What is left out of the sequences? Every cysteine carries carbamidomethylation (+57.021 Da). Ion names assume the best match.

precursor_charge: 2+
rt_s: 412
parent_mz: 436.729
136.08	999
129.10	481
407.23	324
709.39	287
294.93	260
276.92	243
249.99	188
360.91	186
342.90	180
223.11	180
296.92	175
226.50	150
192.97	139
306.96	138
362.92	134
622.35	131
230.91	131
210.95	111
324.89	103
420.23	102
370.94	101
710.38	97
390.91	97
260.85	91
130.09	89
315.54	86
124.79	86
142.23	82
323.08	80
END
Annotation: [(407.23, "y3 +PYK"), (622.35, "y5 +SK"), (709.39, "y6 +S"), (129.10, "y1-H2O"), (130.09, "y1-NH3"), (223.11, "a2"), (136.08, "immonium Y")]
ID: YSSKPYK [95%]
PTMs: none
Calculated mass: 871.4440 Da
Share of listed intensity explained: 46%
Bond coverage: 3 of 6
From protein: 26S proteasome regulatory subunit RPN2 (RPN2, P32565)
Precursor neutral mass: 871.443 Da
Order taken from the database: S3-K4, P5-K7

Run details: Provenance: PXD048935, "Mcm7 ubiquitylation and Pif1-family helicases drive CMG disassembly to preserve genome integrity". The sample under study is from Saccharomyces cerevisiae. Conditions of this sample: strain: W303 background; material: cell extract immunoprecipitate; time: mid S-phase; extract: IgG immunoprecipitation, gel lane cut into 40 slices. The digest was prepared with trypsin. Data were collected on Orbitrap Exploris 480.